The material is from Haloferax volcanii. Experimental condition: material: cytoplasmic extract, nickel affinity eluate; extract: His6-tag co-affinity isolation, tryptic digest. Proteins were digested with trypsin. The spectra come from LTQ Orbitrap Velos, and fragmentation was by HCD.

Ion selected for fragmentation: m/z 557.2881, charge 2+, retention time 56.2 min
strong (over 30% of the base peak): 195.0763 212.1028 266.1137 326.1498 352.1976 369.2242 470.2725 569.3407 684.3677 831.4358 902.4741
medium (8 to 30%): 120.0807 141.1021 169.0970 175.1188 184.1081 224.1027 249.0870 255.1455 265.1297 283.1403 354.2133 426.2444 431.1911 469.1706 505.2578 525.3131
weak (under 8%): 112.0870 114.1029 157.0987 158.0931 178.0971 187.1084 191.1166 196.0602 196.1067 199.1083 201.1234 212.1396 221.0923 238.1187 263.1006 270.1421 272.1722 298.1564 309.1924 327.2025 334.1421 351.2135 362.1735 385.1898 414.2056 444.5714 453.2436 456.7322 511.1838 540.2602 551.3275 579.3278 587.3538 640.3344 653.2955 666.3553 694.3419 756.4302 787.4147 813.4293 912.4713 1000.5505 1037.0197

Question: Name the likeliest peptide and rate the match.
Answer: NPAFDVTPPR - secure

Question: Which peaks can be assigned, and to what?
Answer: [(112.09, "imm(R-NH3)"), (120.08, "imm(F)"), (141.10, "internal-PA-CO"), (158.09, "y1-NH3"), (169.10, "internal-PA"), (175.12, "y1"), (184.11, "a2"), (195.08, "b2-NH3"), (199.11, "internal-TP"), (201.12, "internal-VT"), (212.10, "b2"), (255.15, "a3"), (263.10, "internal-FD"), (265.13, "b3-H2O"), (266.11, "b3-NH3"), (272.17, "y2"), (283.14, "b3"), (334.14, "internal-AFD"), (351.21, "y3-H2O"), (352.20, "y3-NH3"), (362.17, "internal-FDV"), (369.22, "y3"), (431.19, "internal-PAFD"), (453.24, "y4-NH3"), (470.27, "y4"), (551.33, "y5-H2O"), (569.34, "y5"), (666.36, "y6-H2O"), (684.37, "y6"), (813.43, "y7-H2O"), (831.44, "y7"), (902.47, "y8")]

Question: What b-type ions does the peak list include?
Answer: b2 and b3.